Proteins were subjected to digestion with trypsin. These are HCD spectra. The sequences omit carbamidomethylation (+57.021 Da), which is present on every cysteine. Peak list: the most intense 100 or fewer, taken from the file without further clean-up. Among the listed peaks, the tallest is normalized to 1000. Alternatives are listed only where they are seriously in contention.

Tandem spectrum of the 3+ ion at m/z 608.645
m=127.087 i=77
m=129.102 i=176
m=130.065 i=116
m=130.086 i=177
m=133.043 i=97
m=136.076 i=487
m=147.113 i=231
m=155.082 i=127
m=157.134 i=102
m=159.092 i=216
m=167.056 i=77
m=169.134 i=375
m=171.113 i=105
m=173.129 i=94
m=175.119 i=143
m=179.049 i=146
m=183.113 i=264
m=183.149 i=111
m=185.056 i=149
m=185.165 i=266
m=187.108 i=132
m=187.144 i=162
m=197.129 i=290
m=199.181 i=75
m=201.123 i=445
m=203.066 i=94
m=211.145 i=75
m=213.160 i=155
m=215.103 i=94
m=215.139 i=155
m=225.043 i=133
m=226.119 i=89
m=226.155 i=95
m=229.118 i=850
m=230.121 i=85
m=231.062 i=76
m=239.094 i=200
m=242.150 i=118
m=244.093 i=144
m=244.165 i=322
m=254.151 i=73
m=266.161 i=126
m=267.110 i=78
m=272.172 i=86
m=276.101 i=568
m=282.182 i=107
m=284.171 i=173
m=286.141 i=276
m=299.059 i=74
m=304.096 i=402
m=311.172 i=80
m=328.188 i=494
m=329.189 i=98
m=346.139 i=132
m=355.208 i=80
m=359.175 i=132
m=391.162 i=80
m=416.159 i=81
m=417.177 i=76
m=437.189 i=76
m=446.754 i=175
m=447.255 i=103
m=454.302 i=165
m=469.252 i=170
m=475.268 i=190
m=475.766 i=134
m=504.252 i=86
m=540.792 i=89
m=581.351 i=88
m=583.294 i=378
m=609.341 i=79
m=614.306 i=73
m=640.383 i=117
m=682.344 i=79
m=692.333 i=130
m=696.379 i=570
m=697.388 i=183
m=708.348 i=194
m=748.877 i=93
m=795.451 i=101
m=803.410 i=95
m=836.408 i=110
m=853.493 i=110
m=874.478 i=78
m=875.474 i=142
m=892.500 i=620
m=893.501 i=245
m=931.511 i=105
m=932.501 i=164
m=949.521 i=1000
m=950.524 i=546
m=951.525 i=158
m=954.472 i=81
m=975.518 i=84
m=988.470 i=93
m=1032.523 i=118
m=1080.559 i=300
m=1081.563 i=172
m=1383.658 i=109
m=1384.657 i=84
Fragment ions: 147.113 y1; 284.171 y2; 355.208 y3; 469.252 y4; 583.294 y5; 696.379 y6; 795.451 y7; 892.500 y8; 446.754 y8^2+; 949.521 y9; 475.268 y9^2+; 1080.559 y10; 540.792 y10^2+; 1383.658 y13; 692.333 y13^2+; 748.877 y14^2+; 229.118 b2; 328.188 b3; 129.102 y1-H2O; 130.086 y1-NH3; 266.161 y2-H2O; 875.474 y8-NH3; 932.501 y9-NH3; 201.123 a2; 254.151 int GPV; 286.141 int IGD; 304.096 int GDM; 417.177 int IGDM; 437.189 int NNAH; 230.121 b2 M+1; 329.189 b3 M+1; 447.255 y8^2+ M+1; 475.766 y9^2+ M+1; 697.388 y6 M+1; 893.501 y8 M+1; 950.524 y9 M+1; 951.525 y9 M+2; 1081.563 y10 M+1; 1384.657 y13 M+1
Potential peptides: {"LDVIGDMMGPVLNNAHK": "99%"}
Modified residues: none | Molecular formula: C78H130N22O24S2 | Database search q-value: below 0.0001 | Order taken from the database: L1-D2, G5-M7